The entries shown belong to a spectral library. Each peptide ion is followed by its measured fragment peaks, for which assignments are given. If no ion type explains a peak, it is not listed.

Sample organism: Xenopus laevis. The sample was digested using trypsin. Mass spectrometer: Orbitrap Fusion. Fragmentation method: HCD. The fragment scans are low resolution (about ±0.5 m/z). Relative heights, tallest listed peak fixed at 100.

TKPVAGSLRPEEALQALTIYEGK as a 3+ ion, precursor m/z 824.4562
* 129.08 = 55 "y1-H2O"
* 147.07 = 4 "y1"
* 204.06 = 9 "y2"
* 212.15 = 6 "b2-H2O"
* 213.22 = 8 "b2-NH3"
* 230.13 = 17 "b2"
* 315.25 = 4 "y3-H2O"
* 333.20 = 6 "y3"
* 496.27 = 10 "y4"
* 497.11 = 4 "y4 isotope"
* 609.39 = 4 "y5"
* 692.48 = 3 "y6-H2O"
* 710.44 = 20 "y6"
* 711.32 = 6 "y6 isotope"
* 988.17 = 11 "y18++"
* 1023.81 = 34 "y19++"
* 1073.38 = 7 "y20++"
* 1122.08 = 100 "y21++"
Posterior probability: 99%

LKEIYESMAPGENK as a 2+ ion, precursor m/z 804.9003
* 129.09 = 83 "y1-H2O"
* 136.15 = 4 "imm Y"
* 147.09 = 5 "y1"
* 242.17 = 31 "b2"
* 261.13 = 22 "y2"
* 353.18 = 9 "b3-H2O"
* 371.20 = 37 "b3"
* 372.29 = 10 "b3 isotope"
* 373.22 = 13 "y3-NH3"
* 456.30 = 6 "a4"
* 484.29 = 12 "b4"
* 527.24 = 14 "y5-NH3"
* 544.18 = 100 "y5"
* 545.19 = 30 "y5 isotope"
* 615.25 = 30 "y6"
* 616.25 = 8 "y6 isotope"
* 746.35 = 9 "y7"
* 748.43 = 25 "a6 or y13++"
* 796.04 = 13 "precursor-H2O++"
* 833.33 = 26 "y8"
* 834.33 = 10 "y8 isotope"
* 962.36 = 24 "y9"
* 963.39 = 12 "y9 isotope"
* 1065.55 = 14 "b9"
* 1066.48 = 6 "b9 isotope"
* 1125.48 = 46 "y10"
* 1126.49 = 22 "y10 isotope"
* 1238.55 = 21 "y11"
* 1239.52 = 20 "y11 isotope"
* 1349.57 = 5 "y12-H2O"
* 1367.58 = 26 "y12"
* 1368.61 = 21 "y12 isotope"
Posterior probability: 99%

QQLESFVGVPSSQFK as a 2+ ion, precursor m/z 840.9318
* 129.06 = 46 "y1-H2O"
* 147.03 = 27 "y1"
* 257.13 = 19 "b2"
* 353.11 = 30 "b3-NH3"
* 370.20 = 11 "b3"
* 482.26 = 15 "b4-NH3"
* 693.28 = 100 "y6"
* 694.27 = 31 "y6 isotope"
* 832.10 = 45 "precursor-H2O++"
* 849.38 = 40 "y8"
* 850.49 = 16 "y8 isotope"
* 948.43 = 35 "y9"
* 949.48 = 14 "y9 isotope"
* 1095.58 = 10 "y10"
* 1164.55 = 10 "y11-H2O"
* 1182.64 = 25 "y11"
* 1183.47 = 16 "y11 isotope"
* 1311.70 = 12 "y12"
* 1424.81 = 11 "y13"
Posterior probability: 99%

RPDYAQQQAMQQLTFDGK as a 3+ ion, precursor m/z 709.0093
* 129.15 = 100 "a1 or y1-H2O"
* 136.03 = 83 "imm Y"
* 147.14 = 46 "y1"
* 186.06 = 36 "y2-H2O"
* 204.12 = 43 "y2"
* 302.16 = 19 "b5++ or y3-NH3"
* 319.21 = 28 "y3"
* 366.07 = 29 "b6++"
* 369.12 = 21 "b3"
* 430.18 = 27 "b7++"
* 449.14 = 16 "y4-NH3"
* 466.16 = 35 "y4"
* 494.23 = 30 "b8++"
* 529.71 = 40 "b9++"
* 532.22 = 39 "b4"
* 567.18 = 30 "y5"
* 603.26 = 61 "b5"
* 680.32 = 40 "y6"
* 731.36 = 63 "b6"
* 808.40 = 26 "y7"
* 859.29 = 48 "b7"
* 918.40 = 13 "y8-H2O"
* 919.38 = 30 "y8-NH3"
* 920.51 = 16 "y8-NH3 isotope"
* 936.44 = 29 "y8"
* 987.51 = 23 "b8"
* 1058.55 = 27 "b9"
* 1059.53 = 16 "b9 isotope"
* 1067.45 = 26 "y9"
* 1068.43 = 20 "y9 isotope"
* 1121.50 = 13 "y10-NH3"
* 1138.54 = 28 "y10"
* 1139.51 = 17 "y10 isotope"
* 1189.50 = 14 "b10"
Posterior probability: 99%